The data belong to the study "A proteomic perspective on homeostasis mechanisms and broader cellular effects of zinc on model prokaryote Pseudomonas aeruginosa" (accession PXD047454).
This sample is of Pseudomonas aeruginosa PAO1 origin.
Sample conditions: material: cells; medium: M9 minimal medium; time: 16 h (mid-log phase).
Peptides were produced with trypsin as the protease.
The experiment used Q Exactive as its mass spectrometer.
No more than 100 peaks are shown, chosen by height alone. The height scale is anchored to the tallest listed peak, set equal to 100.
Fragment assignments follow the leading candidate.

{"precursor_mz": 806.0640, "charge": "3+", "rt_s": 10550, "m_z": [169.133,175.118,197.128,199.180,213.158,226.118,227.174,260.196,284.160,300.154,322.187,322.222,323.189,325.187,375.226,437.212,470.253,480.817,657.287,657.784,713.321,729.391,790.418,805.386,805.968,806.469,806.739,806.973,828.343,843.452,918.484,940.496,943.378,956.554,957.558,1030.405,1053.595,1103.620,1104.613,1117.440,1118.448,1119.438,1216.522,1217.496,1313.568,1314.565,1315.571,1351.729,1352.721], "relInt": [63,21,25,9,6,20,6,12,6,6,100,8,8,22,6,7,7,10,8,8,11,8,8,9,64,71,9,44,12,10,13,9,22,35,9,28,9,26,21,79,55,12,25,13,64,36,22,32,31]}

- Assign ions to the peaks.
  int. PV-CO	169.133
y1	175.118
int. PV	197.128
int. PQ	226.118
int. PVS	284.160
y2	322.187
y2 M+1	323.189
int. PQV	325.187
y3	437.212
y11²⁺	657.287
y11²⁺ M+1	657.784
y5	713.321
y6	828.343
y7	943.378
b9	956.554
b9 M+1	957.558
y8	1030.405
b10	1103.620
y9	1117.440
y9 M+1	1118.448
y11	1313.568
y11 M+1	1314.565
y11 M+2	1315.571

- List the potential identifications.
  {"VKPQVYAGLFPVSSDDFEDFR": 0.99}

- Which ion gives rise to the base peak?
  m/z 322.187 is due to y2, that is, the last 2 residues (FR), charge 1+.

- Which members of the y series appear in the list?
  y1, y2, y3, y5, y6, y7, y8, y9 and y11.

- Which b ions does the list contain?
  b9 and b10.

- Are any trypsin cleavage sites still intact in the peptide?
  No missed cleavages.